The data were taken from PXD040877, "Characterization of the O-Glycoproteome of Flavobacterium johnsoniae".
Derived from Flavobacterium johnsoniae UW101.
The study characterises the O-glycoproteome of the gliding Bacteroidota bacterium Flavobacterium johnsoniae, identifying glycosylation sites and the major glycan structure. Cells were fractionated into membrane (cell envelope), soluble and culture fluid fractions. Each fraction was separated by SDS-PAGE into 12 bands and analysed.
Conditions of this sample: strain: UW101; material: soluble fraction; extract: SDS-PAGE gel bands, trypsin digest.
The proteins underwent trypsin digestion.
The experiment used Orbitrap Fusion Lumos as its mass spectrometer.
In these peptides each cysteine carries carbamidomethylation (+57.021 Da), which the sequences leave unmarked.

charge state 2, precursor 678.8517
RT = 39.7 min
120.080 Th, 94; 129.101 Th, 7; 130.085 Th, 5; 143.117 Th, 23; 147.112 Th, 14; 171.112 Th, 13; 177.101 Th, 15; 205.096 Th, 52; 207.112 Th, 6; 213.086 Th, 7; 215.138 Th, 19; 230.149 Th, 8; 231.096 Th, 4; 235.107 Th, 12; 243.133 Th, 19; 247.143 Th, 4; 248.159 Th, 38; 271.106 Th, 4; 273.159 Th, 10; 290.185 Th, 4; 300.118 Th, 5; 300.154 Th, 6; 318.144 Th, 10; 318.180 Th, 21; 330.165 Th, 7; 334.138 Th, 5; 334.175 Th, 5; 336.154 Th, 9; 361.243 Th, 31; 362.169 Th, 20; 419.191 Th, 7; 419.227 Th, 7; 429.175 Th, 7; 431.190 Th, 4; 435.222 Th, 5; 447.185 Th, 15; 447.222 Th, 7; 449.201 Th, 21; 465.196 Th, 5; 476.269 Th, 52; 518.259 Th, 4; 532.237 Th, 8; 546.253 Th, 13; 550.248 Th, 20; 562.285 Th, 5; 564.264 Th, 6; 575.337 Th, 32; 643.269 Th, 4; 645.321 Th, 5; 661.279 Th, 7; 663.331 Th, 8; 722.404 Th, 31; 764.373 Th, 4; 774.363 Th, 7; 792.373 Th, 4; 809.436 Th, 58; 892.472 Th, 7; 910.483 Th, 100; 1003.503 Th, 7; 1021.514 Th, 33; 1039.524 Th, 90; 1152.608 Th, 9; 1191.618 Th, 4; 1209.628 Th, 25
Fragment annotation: y1 +K 147.11, y2 +T 248.16, y3 +I 361.24, y4 +D 476.27, y5 +V 575.34, y6 +F 722.40, y7 +S 809.44, y8 +T 910.48, y9 +E 1039.52, y10 +I 1152.61, y11 +G 1209.63, b2 +FG 205.10, b3 +I 318.18, b4 +E 447.22, y1-H2O 129.10, y1-NH3 130.09, y2-H2O 230.15, y8-H2O 892.47, y9-H2O 1021.51, y11-H2O 1191.62, a2 177.10, a3 290.19, a4 419.23, GI-CO internal 143.12, GI internal 171.11, SF-CO internal 207.11, ET-H2O internal 213.09, IT internal 215.14, ET internal 231.10, SF internal 235.11, IE internal 243.13, FV internal 247.14, GIE internal 300.15, TSF-H2O internal 318.14, DIT internal 330.17, SFV internal 334.18, TSF internal 336.15, FVD internal 362.17, TSFV internal 435.22, SFVD internal 449.20, ETSF internal 465.20, imm. F 120.08
Possible identities:
  FGIETSFVDITK - almost certain, 99%
Modifications: none
Chemical formula: C63H97N13O20
Precursor mass error: -6.2 ppm
Backbone bonds with an ion: 11 of 11
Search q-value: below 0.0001
Protein: Cystathionine gamma-synthase (Fjoh_2131, A5FI08)